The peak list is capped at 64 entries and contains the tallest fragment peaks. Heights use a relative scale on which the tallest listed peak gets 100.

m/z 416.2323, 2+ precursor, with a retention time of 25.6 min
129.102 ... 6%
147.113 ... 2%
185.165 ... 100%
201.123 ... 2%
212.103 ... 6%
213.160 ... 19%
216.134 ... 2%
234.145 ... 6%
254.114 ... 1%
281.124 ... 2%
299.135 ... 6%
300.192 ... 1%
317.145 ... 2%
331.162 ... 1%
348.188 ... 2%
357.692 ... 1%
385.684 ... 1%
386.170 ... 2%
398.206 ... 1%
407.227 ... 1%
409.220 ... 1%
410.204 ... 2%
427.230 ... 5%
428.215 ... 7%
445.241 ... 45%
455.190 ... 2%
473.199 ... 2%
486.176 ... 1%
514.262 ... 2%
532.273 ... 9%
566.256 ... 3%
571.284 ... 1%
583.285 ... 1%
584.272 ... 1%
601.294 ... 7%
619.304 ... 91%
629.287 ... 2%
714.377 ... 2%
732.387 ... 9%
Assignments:
147.113	y1
234.145	y2
348.188	y3
445.241	y4
532.273	y5
619.304	y6
732.387	y7
213.160	b2
300.192	b3
129.102	y1-H2O
216.134	y2-H2O
331.162	y3-NH3
427.230	y4-H2O
428.215	y4-NH3
514.262	y5-H2O
601.294	y6-H2O
714.377	y7-H2O
357.692	y7-H2O++
185.165	a2
407.227	p-H2O++
201.123	internal-IS
212.103	internal-PN
281.124	internal-SPN-H2O
299.135	internal-SPN
Likeliest peptide: VISSPNSK
How sure: 99%
PTMs: none; Formula: C35H62N10O13; Theoretical neutral mass: 830.4498 Da; Error: +0.3 ppm; Share of listed intensity explained: 94%; Backbone bonds with an ion: 7 of 7; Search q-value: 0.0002; From protein: butyrate kinase (ackA, C0D054); Position in protein: 368-375; Measured neutral mass: 830.450 Da

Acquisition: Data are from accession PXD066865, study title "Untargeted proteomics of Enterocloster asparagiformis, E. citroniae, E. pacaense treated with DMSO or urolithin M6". Recorded for this sample: material: cell lysate; treatment: vehicle (DMSO); time: 4 h. Digestion was done with trypsin. Measured on Orbitrap Fusion.